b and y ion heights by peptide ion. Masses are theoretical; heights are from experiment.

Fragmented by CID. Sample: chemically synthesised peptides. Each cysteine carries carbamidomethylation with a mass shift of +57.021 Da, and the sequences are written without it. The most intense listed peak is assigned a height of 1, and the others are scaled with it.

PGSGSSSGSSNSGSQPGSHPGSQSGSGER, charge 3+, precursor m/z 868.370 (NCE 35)
299.135, 0.01 b4
361.183, 0.02 y3
386.167, 0.02 b5
473.199, 0.01 b6
481.220, 0.12 y10²⁺
505.237, 0.03 y5
549.750, 0.04 y11²⁺
560.231, 0.02 b7
592.269, 0.06 y6
593.266, 0.03 y12²⁺
621.777, 0.02 y13²⁺
670.303, 0.42 y14²⁺
704.285, 0.02 b9
720.327, 0.04 y7
734.332, 0.01 y15²⁺
777.848, 0.04 y16²⁺
791.317, 0.02 b10
806.359, 0.10 y17²⁺
807.359, 0.12 y8
821.838, 0.17 b19²⁺
849.875, 0.16 y18²⁺
898.875, 0.02 b21²⁺
905.360, 0.03 b11
906.896, 0.06 y19²⁺
942.391, 0.02 b22²⁺
950.412, 0.13 y20²⁺
961.433, 1.00 y10
992.392, 0.02 b12
993.928, 0.10 y21²⁺
1006.420, 0.02 b23²⁺
1022.439, 0.28 y22²⁺
1049.413, 0.02 b13
1065.955, 0.25 y23²⁺
1098.492, 0.07 y11
1109.471, 0.22 y24²⁺
1136.445, 0.02 b14
1152.987, 0.11 y25²⁺
1181.498, 0.11 y26²⁺
1185.524, 0.03 y12
1214.995, 0.04 b28²⁺
1225.014, 0.11 y27²⁺
1242.546, 0.03 y13
1253.525, 0.12 y28²⁺
1264.504, 0.13 b15
1339.599, 0.18 y14
1418.578, 0.01 b17
1505.610, 0.03 b18
1642.669, 0.03 b19

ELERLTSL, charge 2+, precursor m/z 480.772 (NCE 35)
219.134, 1.00 y2
243.134, 0.05 b2
264.642, 0.01 b4²⁺
320.182, 0.22 y3
321.184, 0.05 b5²⁺
359.708, 0.03 y6²⁺
372.177, 0.04 b3
415.224, 0.26 b7²⁺
416.250, 0.17 y7²⁺
433.266, 0.09 y4
528.278, 0.03 b4
589.367, 0.12 y5
641.362, 0.06 b5
718.409, 0.14 y6
742.409, 0.33 b6
829.441, 0.19 b7

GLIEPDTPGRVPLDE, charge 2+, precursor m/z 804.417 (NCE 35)
263.087, 0.05 y2
284.197, 0.11 b3
376.171, 0.02 y3
413.239, 0.19 b4
441.738, 0.02 y8²⁺
473.224, 0.50 y4
492.261, 0.03 y9²⁺
510.292, 0.03 b5
518.775, 0.03 b10²⁺
568.309, 0.03 b11²⁺
572.293, 0.13 y5
598.301, 0.41 y11²⁺
616.835, 0.04 b12²⁺
625.319, 0.08 b6
662.823, 0.17 y12²⁺
673.377, 0.29 b13²⁺
719.365, 0.17 y13²⁺
726.367, 0.24 b7
728.394, 0.09 y6
730.891, 0.78 b14²⁺
785.415, 0.06 y7
823.420, 0.03 b8
880.441, 0.04 b9
882.468, 0.45 y8
983.516, 0.14 y9
1036.542, 0.15 b10
1098.543, 0.03 y10
1135.611, 0.67 b11
1195.595, 1.00 y11
1232.663, 0.01 b12
1324.638, 0.10 y12
1345.747, 0.03 b13

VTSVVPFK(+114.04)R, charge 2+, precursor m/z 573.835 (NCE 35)
175.119, 0.01 y1
201.123, 0.03 b2
288.155, 0.01 b3
331.193, 0.03 y4²⁺
380.727, 0.04 y5²⁺
387.224, 0.12 b4
417.257, 0.01 y2
473.777, 0.19 y7²⁺
486.292, 0.21 b5
524.301, 0.08 y8²⁺
564.325, 0.39 y3
661.378, 1.00 y4
760.446, 0.25 y5
859.515, 0.04 y6
946.547, 0.08 y7
972.551, 0.02 b8

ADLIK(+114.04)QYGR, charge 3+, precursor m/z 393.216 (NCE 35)
175.119, 0.10 y1
187.071, 0.22 b2
198.106, 0.03 y3²⁺
232.140, 0.32 y2
262.135, 0.12 y4²⁺
300.155, 0.32 b3
328.192, 0.20 b5²⁺
383.204, 0.84 y5²⁺
395.204, 0.02 y3
413.239, 0.28 b4
439.746, 0.53 y6²⁺
473.753, 0.12 b7²⁺
496.288, 1.00 y7²⁺
502.264, 0.01 b8²⁺
523.262, 0.47 y4
553.801, 0.19 y8²⁺
655.377, 0.06 b5
765.400, 0.02 y5
783.436, 0.02 b6

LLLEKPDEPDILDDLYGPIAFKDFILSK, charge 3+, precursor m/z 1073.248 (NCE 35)
340.259, 0.01 b3
347.229, 0.01 y3
460.313, 0.01 y4
469.302, 0.04 b4
597.397, 0.02 b5
607.381, 0.05 y5
632.345, 0.01 b11²⁺
639.876, 0.04 y11²⁺
668.387, 0.10 y12²⁺
694.450, 0.01 b6
722.408, 0.04 y6
746.401, 0.01 b13²⁺
749.919, 0.06 y13²⁺
803.914, 0.04 b14²⁺
806.461, 0.06 y14²⁺
809.477, 0.04 b7
850.503, 0.03 y7
860.456, 0.01 b15²⁺
863.974, 0.04 y15²⁺
921.488, 0.02 y16²⁺
938.519, 0.08 b8
970.499, 0.02 b17²⁺
978.030, 0.01 y17²⁺
997.572, 0.19 y8
1019.025, 0.01 b18²⁺
1034.572, 0.08 y18²⁺
1035.572, 0.06 b9
1140.612, 0.14 y20²⁺
1150.599, 0.06 b10
1181.693, 0.02 y10
1205.133, 0.12 y21²⁺
1262.646, 0.04 y22²⁺
1263.683, 0.07 b11
1278.746, 0.11 y11
1306.181, 0.09 b23²⁺
1311.173, 1.00 y23²⁺
1335.767, 0.18 y12
1375.220, 0.10 y24²⁺
1376.767, 0.07 b12
1379.715, 0.05 b24²⁺
1436.257, 0.06 b25²⁺
1439.742, 0.04 y25²⁺
1491.794, 0.03 b13
1492.799, 0.06 b26²⁺
1496.284, 0.03 y26²⁺
1498.830, 0.08 y13
1536.315, 0.02 b27²⁺
1606.821, 0.03 b14
1611.915, 0.02 y14
1719.905, 0.03 b15
1726.941, 0.02 y15
1882.968, 0.03 b16
1939.990, 0.01 b17

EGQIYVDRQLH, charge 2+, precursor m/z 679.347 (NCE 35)
269.161, 0.06 y2
315.130, 0.16 b3
397.219, 0.02 y3
428.214, 0.07 b4
465.743, 0.06 y7²⁺
522.285, 0.12 y8²⁺
545.270, 0.05 b9²⁺
553.320, 0.50 y4
586.315, 0.09 y9²⁺
591.277, 0.07 b5
601.812, 0.03 b10²⁺
614.825, 0.35 y10²⁺
668.347, 0.14 y5
690.346, 0.03 b6
767.416, 0.41 y6
805.373, 0.12 b7
930.479, 0.75 y7
961.474, 0.09 b8
1043.563, 0.17 y8
1089.532, 0.14 b9
1202.616, 1.00 b10

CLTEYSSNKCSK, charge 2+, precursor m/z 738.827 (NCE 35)
274.122, 0.20 b2
362.176, 0.02 y6²⁺
375.170, 0.16 b3
394.175, 0.33 y3
487.224, 0.27 y8²⁺
504.212, 0.20 b4
522.270, 0.18 y4
551.745, 0.04 y9²⁺
602.269, 0.45 y10²⁺
622.258, 0.12 b10²⁺
636.313, 0.16 y5
658.811, 0.06 y11²⁺
665.774, 0.20 b11²⁺
667.276, 0.27 b5
723.345, 0.39 y6
754.308, 0.08 b6
810.377, 0.80 y7
841.340, 0.04 b7
955.383, 0.14 b8
973.441, 1.00 y8
1102.483, 0.31 y9
1203.531, 0.61 y10
1243.508, 0.04 b10
1330.540, 0.10 b11